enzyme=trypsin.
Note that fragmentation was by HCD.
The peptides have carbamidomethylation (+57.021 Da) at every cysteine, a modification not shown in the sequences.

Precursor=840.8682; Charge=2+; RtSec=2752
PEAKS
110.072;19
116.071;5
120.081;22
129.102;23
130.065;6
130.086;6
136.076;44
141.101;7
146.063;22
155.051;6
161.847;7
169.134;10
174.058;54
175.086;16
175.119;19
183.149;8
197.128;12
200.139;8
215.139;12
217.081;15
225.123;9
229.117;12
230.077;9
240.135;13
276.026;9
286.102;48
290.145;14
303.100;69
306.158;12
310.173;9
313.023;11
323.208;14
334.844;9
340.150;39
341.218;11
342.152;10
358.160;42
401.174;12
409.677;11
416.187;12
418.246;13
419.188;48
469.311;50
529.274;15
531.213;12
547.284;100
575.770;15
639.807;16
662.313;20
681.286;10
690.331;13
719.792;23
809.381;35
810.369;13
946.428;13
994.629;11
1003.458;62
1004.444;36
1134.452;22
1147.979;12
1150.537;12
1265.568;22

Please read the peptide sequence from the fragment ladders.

Taking the precursor at m/z 840.8682 with its charge of 2+, we get a neutral mass of 1679.722 Da.

y ladder, starting at 19.018 for water plus a proton, read from the C-terminus:
y ion 418.246: +399.228 = a gap that this step does not resolve
y ion 547.284: +129.038 = E
y ion 662.313: +115.029 = D
y ion 809.381: +147.068 = F
y ion 946.428: +137.047 = H
y ion 1003.458: +57.030 = G
y ion 1150.537: +147.079 = F
y ion 1265.568: +115.031 = D
Going from the last y ion to the whole peptide (MH+): 415.16 = a gap that this step does not resolve

b series, N-terminal residue first, counted from a proton (1.007):
b1 174.058: +173.051 = M with the terminal +42.01
b2 303.100: +129.042 = E
b3 416.187: +113.087 = L/I
b4 531.213: +115.026 = D
b ion 1134.452: +603.239 = a gap that this step does not resolve

Reading, N- to C-terminus: [Acetyl]-MELDFGHFDE<gap 399.228> (unresolved stretches are given as masses). L is written for L/I.

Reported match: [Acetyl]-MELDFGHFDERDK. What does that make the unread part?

399.228 Da is RDK, whose residues add up to 399.223.
Peptide mass: 1679.725 Da (calculated).

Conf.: 0.99
Annotation:
110.072: H immonium
120.081: F immonium
129.102: y1-H2O
130.086: y1-NH3
146.063: a1
174.058: b1
229.117: internal LD
303.100: b2
340.150: internal ELD-H2O
358.160: internal ELD
416.187: b3
418.246: y3
529.274: y4-H2O
531.213: b4
547.284: y4
575.770: y9(2+)
662.313: y5
809.381: y6
946.428: y7
1003.458: y8
1134.452: b9
1150.537: y9
1265.568: y10